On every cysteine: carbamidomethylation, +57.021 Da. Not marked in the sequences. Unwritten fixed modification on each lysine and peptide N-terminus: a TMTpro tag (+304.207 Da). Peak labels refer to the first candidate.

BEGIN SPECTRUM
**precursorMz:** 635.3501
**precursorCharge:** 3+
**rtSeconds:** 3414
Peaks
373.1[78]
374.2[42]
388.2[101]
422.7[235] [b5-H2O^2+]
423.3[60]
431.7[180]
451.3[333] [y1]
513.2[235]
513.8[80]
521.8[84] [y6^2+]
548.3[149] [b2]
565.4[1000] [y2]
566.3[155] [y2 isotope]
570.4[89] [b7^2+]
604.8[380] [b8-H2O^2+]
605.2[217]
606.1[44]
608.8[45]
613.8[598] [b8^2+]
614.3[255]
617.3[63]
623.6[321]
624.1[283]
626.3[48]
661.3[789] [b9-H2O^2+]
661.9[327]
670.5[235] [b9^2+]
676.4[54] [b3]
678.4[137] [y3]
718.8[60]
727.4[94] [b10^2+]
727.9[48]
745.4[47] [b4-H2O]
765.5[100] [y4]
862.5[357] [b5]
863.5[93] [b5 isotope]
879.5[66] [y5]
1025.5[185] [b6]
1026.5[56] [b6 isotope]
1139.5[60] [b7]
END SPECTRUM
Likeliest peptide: DQQSVYNSLNK 0.99
Modified residues: only the fixed ones
Share of listed intensity explained: 68%
Bonds covered: 8 of 10
Measured neutral mass: 1903.028 Da

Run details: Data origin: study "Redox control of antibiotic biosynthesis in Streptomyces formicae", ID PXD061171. Sample origin: Streptomyces formicae. Protein digestion was performed with trypsin. MS instrument: Orbitrap Eclipse | fragmentation: CID. Expect fragment mass errors of up to 0.5 m/z.